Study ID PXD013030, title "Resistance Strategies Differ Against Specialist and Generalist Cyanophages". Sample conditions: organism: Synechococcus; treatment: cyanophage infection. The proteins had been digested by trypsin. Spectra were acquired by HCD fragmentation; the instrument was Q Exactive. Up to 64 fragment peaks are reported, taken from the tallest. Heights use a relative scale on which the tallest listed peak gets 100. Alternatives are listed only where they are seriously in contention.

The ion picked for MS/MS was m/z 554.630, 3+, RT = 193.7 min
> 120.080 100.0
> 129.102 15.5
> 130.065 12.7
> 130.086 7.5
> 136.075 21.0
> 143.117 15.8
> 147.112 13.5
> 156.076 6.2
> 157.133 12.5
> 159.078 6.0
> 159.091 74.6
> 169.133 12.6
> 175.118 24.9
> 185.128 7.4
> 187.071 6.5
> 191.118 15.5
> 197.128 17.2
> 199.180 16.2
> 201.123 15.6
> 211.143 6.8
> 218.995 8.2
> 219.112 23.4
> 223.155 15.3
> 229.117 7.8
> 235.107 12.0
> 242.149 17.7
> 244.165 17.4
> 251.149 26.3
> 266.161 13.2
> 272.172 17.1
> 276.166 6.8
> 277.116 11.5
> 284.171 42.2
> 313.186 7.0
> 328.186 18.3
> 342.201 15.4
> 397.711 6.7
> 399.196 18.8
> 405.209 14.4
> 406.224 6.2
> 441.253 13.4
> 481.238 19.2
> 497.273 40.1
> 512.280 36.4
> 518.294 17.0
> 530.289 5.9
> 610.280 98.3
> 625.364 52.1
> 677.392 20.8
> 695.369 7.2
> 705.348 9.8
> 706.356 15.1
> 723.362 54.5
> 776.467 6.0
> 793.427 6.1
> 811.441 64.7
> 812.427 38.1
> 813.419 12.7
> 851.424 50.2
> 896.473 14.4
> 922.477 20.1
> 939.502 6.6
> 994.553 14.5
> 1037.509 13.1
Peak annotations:
147.112 y1
284.171 y2
399.196 y3
512.280 y4
625.364 y5
313.186 y5^2
811.441 y6
406.224 y6^2
939.502 y7
706.356 y11^2
251.149 b2
481.238 b4
610.280 b5
723.362 b6
851.424 b7
1037.509 b8
129.102 y1-H2O
130.086 y1-NH3
266.161 y2-H2O
793.427 y6-H2O
397.711 y6-NH3^2
922.477 y7-NH3
705.348 b6-H2O
223.155 a2
695.369 a6
201.123 internal-LD-CO
229.117 internal-LD
242.149 internal-LQ
342.201 internal-LLD
159.091 imm W
ID: HLTEELQWLLDHK
Match probability: 0.90
Runners-up: nothing close
Explained intensity: 56%
Neutral mass: 1660.868 Da